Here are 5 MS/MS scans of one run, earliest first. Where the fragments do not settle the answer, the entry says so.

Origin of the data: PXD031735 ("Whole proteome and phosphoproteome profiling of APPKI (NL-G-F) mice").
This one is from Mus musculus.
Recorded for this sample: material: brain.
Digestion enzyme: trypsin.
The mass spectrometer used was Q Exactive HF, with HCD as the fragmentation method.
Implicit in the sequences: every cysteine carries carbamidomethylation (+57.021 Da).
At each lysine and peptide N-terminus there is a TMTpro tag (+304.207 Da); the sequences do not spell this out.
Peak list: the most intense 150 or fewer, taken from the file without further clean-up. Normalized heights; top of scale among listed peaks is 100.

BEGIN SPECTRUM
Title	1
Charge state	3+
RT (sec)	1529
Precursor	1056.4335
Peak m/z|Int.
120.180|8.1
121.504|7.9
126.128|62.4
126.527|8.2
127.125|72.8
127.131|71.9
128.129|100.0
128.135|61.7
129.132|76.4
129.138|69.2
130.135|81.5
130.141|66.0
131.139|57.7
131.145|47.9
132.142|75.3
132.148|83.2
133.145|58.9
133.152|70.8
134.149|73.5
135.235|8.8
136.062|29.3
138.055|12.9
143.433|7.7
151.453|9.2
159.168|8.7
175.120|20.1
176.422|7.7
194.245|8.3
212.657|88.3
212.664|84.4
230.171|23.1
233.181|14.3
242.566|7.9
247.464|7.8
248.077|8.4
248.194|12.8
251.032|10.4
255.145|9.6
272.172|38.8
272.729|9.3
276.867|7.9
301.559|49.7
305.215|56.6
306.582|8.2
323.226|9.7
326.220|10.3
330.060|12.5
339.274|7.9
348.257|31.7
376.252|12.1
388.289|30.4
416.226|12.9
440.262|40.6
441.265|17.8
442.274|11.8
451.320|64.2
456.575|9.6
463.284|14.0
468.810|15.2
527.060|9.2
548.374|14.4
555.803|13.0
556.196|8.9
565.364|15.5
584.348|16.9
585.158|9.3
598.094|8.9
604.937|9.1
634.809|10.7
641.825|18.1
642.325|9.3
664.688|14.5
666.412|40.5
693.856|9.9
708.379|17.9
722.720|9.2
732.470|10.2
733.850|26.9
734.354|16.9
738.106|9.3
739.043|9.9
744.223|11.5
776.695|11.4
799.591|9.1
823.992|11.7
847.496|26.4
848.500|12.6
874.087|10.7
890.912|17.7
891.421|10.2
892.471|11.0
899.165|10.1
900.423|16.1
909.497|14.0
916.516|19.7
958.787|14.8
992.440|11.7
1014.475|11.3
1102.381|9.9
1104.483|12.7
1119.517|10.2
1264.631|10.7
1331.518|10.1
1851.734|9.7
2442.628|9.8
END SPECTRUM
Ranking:
1. ASLRDS[+79.9663]GHGDS[+79.9663]DQADS[+79.9663]DQDTNK (0.85)
Modified residues: phosphorylation on S6, phosphorylation on S11 and phosphorylation on S16; Formula: C104[13C]14H192N33[15N]4O58P3; Theoretical neutral mass: 3166.2776 Da; Source protein: Protocadherin 17 (Pcdh17, Q5HZI5); Protein positions: 883-904; Organism: Mus musculus
Peak annotations:
reporter 126.128
reporter 127.125
reporter 127.131
reporter 128.129
reporter 128.135
reporter 129.132
reporter 129.138
reporter 130.135
reporter 130.141
reporter 131.139
reporter 131.145
reporter 132.142
reporter 132.148
reporter 133.145
reporter 133.152
reporter 134.149
intact tag 305.215
a1 348.257
b1 376.252
y1 451.320
b2 463.284
a3 548.374
b8-H3PO4++ 555.803
y2 565.364
b10-H3PO4++ 641.825
b10-H3PO4++ 13C 642.325
y3 666.412
b4 732.470
b5 847.496
b5 13C 848.500
y5-NH3 892.471
y5 909.497
b6-H3PO4 916.516

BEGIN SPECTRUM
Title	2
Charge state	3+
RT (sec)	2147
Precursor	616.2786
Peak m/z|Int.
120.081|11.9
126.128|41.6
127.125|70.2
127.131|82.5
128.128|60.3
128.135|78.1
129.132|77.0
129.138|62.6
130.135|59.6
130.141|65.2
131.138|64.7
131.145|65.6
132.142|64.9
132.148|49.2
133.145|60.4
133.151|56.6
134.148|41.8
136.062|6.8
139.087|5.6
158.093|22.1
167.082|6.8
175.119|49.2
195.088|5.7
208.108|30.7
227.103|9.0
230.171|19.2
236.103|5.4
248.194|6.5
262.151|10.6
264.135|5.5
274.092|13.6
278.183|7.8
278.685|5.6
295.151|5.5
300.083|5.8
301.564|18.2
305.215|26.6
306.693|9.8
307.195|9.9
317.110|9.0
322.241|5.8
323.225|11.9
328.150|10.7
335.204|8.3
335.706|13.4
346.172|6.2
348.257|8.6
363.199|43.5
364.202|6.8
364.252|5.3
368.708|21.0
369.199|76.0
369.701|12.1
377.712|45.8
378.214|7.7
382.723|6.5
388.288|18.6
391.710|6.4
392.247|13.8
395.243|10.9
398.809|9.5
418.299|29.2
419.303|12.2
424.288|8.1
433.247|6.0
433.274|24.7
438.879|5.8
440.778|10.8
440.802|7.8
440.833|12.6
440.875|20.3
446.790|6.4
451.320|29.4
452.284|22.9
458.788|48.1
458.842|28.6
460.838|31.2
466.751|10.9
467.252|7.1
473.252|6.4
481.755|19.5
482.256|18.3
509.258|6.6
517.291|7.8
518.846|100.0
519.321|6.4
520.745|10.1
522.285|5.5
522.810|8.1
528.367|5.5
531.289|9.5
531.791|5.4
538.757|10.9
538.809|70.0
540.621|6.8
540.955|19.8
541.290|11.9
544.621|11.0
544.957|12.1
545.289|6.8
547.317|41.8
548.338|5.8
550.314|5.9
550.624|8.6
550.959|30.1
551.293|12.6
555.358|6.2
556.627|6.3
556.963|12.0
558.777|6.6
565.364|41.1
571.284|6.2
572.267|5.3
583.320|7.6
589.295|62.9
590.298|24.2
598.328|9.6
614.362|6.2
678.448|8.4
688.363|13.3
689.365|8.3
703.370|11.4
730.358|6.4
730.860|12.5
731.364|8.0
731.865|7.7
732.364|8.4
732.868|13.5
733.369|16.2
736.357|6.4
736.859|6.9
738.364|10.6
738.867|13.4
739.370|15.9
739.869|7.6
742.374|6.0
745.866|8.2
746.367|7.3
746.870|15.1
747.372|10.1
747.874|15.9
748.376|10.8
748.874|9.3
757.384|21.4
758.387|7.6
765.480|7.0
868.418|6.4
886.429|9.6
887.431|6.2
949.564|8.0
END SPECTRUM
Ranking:
1. FS[+79.9663]SRES[+79.9663]VPETSR picked at isotope +1 (0.40)
2. FSS[+79.9663]RES[+79.9663]VPETSR picked at isotope +1 (0.30)
Too few site-determining ions to place the modification firmly.
Peak annotations, assuming the first:
imm. F 120.081
reporter 126.128
reporter 127.125
reporter 127.131
reporter 128.128
reporter 128.135
reporter 129.132
reporter 129.138
reporter 130.135
reporter 130.141
reporter 131.138
reporter 131.145
reporter 132.142
reporter 132.148
reporter 133.145
reporter 133.151
reporter 134.148
y1-NH3 158.093
y1 175.119
y2 262.151
y5++ 295.151
intact tag 305.215
y3-NH3 346.172
y3 363.199
y3 13C 364.202
b4-H3PO4++ 382.723
a1 424.288
b1 452.284
y5-H2O 571.284
y5-NH3 572.267
y5 589.295
y5 13C 590.298
y6 688.363
y6 13C 689.365
y7-H3PO4 757.384
y7-H3PO4 13C 758.387
y8-H3PO4 886.429
y8-H3PO4 13C 887.431

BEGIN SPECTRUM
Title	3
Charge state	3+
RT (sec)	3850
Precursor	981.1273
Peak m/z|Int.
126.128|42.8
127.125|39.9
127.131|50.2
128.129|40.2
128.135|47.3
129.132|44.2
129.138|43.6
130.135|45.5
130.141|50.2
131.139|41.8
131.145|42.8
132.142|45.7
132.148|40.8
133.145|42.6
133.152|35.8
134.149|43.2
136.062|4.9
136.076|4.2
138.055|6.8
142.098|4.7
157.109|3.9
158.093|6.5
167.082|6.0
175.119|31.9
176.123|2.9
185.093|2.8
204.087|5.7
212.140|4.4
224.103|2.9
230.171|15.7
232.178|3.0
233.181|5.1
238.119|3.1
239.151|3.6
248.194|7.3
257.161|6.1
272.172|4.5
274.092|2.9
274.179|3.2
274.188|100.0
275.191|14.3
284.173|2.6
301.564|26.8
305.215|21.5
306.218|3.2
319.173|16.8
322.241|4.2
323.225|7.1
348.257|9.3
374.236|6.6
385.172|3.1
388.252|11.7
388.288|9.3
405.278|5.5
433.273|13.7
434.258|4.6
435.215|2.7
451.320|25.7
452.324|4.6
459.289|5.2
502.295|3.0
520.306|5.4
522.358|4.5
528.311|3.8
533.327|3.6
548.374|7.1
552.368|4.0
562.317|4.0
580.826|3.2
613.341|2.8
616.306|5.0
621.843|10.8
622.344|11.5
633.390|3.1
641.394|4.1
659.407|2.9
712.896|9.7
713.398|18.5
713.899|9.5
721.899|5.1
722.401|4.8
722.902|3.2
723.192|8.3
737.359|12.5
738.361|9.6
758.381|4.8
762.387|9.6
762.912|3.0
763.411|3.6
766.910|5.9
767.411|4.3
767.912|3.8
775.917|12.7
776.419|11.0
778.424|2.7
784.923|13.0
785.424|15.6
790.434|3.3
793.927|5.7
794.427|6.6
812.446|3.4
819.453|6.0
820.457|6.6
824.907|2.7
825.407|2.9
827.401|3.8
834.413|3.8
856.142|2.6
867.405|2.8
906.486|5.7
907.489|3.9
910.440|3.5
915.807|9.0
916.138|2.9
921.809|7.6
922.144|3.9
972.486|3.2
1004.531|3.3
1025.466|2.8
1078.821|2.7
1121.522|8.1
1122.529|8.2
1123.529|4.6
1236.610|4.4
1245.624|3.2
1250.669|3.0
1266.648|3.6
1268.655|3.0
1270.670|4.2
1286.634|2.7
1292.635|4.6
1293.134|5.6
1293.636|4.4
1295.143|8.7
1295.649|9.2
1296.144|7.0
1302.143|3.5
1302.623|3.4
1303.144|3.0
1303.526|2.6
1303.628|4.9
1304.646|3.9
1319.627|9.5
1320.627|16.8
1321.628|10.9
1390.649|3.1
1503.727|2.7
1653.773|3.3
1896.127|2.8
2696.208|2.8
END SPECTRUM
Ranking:
1. QSLGESPRT[+79.9663]LS[+79.9663]PTPSAEGYQDVR picked at isotope +2 (0.60)
2. QSLGESPRT[+79.9663]LSPT[+79.9663]PSAEGYQDVR picked at isotope +2 (0.20)
3. QSLGES[+79.9663]PRTLS[+79.9663]PTPSAEGYQDVR picked at isotope +2 (0.10)
4. QSLGESPRTLS[+79.9663]PT[+79.9663]PSAEGYQDVR picked at isotope +2 (0.05)
Too few site-determining ions to place the modification firmly.
Source protein: Actin-binding LIM protein 1 (Ablim1, Q8K4G5); Protein positions: 465-487; Organism: Mus musculus
Peak annotations, assuming the first:
reporter 126.128
reporter 127.125
reporter 127.131
reporter 128.129
reporter 128.135
reporter 129.132
reporter 129.138
reporter 130.135
reporter 130.141
reporter 131.139
reporter 131.145
reporter 132.142
reporter 132.148
reporter 133.145
reporter 133.152
reporter 134.149
imm. Y 136.076
y1-H2O 157.109
y1-NH3 158.093
y1 175.119
y1 13C 176.123
y2-NH3 257.161
y2 274.188
y2 13C 275.191
intact tag 305.215
intact tag 13C 306.218
int(PSAE) 385.172
a1 405.278
b1 433.273
b2-H2O 502.295
b2 520.306
b9-H3PO4++ 621.843
b9-H3PO4++ 13C 622.344
b3 633.390
y6 737.359
y6 13C 738.361
b5 819.453
b5 13C 820.457
b6 906.486
b6 13C 907.489
y10 1121.522
y10 13C 1122.529
y10 13C2 1123.529
y12 1319.627
y12 13C 1320.627
y12 13C2 1321.628

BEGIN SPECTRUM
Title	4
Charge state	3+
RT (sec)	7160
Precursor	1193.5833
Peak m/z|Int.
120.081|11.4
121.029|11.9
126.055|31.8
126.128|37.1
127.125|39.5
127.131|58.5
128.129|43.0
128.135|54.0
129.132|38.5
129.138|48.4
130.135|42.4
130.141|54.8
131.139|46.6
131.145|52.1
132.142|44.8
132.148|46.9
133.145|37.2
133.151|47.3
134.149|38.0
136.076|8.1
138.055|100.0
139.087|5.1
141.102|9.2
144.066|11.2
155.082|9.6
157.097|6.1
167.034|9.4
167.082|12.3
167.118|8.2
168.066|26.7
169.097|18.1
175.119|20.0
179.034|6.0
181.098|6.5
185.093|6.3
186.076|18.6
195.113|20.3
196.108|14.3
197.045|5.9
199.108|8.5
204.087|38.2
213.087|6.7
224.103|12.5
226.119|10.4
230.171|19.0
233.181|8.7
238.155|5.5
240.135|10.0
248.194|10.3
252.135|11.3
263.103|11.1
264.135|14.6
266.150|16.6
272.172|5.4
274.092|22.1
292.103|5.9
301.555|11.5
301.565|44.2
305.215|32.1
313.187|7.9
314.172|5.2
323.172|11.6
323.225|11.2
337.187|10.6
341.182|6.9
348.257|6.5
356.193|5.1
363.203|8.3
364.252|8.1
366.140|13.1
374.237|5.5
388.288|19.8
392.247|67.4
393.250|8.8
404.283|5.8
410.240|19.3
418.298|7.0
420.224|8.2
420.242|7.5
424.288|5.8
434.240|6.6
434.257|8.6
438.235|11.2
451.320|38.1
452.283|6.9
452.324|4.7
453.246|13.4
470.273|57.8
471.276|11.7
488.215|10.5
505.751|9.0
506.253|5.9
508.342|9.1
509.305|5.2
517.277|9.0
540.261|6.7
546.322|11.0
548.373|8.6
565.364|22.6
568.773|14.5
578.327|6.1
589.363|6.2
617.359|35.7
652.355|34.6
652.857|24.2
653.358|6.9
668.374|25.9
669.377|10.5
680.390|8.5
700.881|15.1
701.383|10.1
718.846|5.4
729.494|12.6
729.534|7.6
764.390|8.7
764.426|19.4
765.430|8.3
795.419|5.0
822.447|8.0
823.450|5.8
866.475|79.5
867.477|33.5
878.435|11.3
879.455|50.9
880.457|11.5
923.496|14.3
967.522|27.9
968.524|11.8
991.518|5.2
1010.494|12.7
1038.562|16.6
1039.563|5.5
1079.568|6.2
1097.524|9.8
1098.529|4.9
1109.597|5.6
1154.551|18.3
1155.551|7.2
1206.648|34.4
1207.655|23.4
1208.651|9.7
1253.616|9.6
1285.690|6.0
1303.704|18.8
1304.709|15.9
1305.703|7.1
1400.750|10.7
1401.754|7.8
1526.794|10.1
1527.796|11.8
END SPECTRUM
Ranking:
1. SPGAFDMSGVGGSLAESVGS[+79.9663]PPPAATPTPTPPTR picked at isotope +1 (0.60)
2. SPGAFDMSGVGGS[+79.9663]LAESVGSPPPAATPTPTPPTR picked at isotope +1 (0.30)
3. SPGAFDMSGVGGSLAES[+79.9663]VGSPPPAATPTPTPPTR picked at isotope +1 (0.10)
Too few site-determining ions to place the modification firmly.
Source protein: Epsin-1 (Epn1, Q80VP1); Protein positions: 434-467; Organism: Mus musculus
Peak annotations, assuming the first:
imm. F 120.081
reporter 126.128
reporter 127.125
reporter 127.131
reporter 128.129
reporter 128.135
reporter 129.132
reporter 129.138
reporter 130.135
reporter 130.141
reporter 131.139
reporter 131.145
reporter 132.142
reporter 132.148
reporter 133.145
reporter 133.151
reporter 134.149
y1 175.119
int(PGA) 226.119
int(PAA) 240.135
int(PPA) 266.150
intact tag 305.215
int(LAE) 314.172
int(PPAA) 337.187
int(PAAT) 341.182
y3-NH3 356.193
int(PPPA) 363.203
a1 364.252
b1 392.247
b1 13C 393.250
int(PPPAA) 434.240
int(PPAAT) 438.235
y4-NH3 453.246
y4 470.273
y4 13C 471.276
int(PGAFD) 488.215
b3 546.322
a4 589.363
b4 617.359
y13++ 652.355
y13++ 13C 652.857
y13++ 13C2 653.358
y6 668.374
y6 13C 669.377
y14++ 700.881
y14++ 13C 701.383
b5 764.426
b5 13C 765.430
y8 866.475
y8 13C 867.477
b6 879.455
b6 13C 880.457
y9 967.522
y9 13C 968.524
b7 1010.494
y10 1038.562
y10 13C 1039.563
b8 1097.524
b8 13C 1098.529
y11 1109.597
b9 1154.551
b9 13C 1155.551
y12 1206.648
y12 13C 1207.655
y12 13C2 1208.651
b10 1253.616
y13-H2O 1285.690
y13 1303.704
y13 13C 1304.709
y13 13C2 1305.703
y14 1400.750
y14 13C 1401.754
y16-H3PO4 1526.794
y16-H3PO4 13C 1527.796

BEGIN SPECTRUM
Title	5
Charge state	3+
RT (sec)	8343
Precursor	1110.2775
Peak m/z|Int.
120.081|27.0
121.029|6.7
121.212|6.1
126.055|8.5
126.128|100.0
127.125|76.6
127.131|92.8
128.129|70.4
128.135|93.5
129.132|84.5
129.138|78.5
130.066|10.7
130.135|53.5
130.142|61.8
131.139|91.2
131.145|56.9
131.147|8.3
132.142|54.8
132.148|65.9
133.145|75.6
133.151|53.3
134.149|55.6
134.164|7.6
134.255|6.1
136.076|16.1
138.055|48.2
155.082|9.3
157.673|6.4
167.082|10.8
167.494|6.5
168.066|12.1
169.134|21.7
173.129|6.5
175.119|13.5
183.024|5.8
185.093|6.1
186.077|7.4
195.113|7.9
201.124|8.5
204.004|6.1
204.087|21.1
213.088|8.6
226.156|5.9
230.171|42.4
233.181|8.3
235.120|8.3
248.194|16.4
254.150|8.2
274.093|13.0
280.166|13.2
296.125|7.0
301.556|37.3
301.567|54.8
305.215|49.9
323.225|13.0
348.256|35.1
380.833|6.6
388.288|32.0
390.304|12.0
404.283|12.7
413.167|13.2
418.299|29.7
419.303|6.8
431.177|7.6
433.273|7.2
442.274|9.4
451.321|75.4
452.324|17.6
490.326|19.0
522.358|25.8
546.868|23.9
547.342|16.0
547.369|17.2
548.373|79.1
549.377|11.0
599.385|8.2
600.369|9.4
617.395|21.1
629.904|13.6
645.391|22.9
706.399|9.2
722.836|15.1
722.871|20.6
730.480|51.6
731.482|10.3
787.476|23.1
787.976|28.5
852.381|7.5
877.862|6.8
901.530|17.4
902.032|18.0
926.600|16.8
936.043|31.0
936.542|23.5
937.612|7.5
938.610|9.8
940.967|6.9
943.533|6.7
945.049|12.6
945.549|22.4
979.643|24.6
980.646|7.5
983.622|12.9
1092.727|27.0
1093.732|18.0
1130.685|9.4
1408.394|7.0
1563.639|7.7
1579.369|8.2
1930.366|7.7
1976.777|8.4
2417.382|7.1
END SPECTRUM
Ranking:
1. IEKLPS[+79.9663]ISDLDSIFGPVLS[+79.9663]PK picked at isotope +1 (0.85)
Modified residues: phosphorylation on S6 and phosphorylation on S19; Formula: C128[13C]21H248N26[15N]6O47P2; Theoretical neutral mass: 3326.8002 Da; Source protein: SH3-containing GRB2-like protein 3-interacting protein 1 (Sgip1, Q8VD37); Protein positions: 282-302; Organism: Mus musculus
Peak annotations:
imm. F 120.081
reporter 126.128
reporter 127.125
reporter 127.131
reporter 128.129
reporter 128.135
reporter 129.132
reporter 129.138
reporter 130.135
reporter 130.142
reporter 131.139
reporter 131.145
reporter 131.147
reporter 132.142
reporter 132.148
reporter 133.145
reporter 133.151
reporter 134.149
int(GPV) 254.150
intact tag 305.215
a1 390.304
b1 418.299
b1 13C 419.303
int(SDLD) 431.177
y1 451.321
y1 13C 452.324
b3++ 490.326
b4++ 546.868
b2 547.342
b4++ 13C 547.369
y2 548.373
y2 13C 549.377
y3-H3PO4 617.395
b6-H3PO4++ 629.904
y4-H3PO4 730.480
y4-H3PO4 13C 731.482
b9-H3PO4++ 787.476
b9-H3PO4++ 13C 787.976
b11-H3PO4++ 901.530
b11-H3PO4++ 13C 902.032
y6-H3PO4 926.600
b12-H3PO4++ 945.049
b12-H3PO4++ 13C 945.549
b3 979.643
b3 13C 980.646
y7-H3PO4 983.622
b4 1092.727
b4 13C 1093.732
y8-H3PO4 1130.685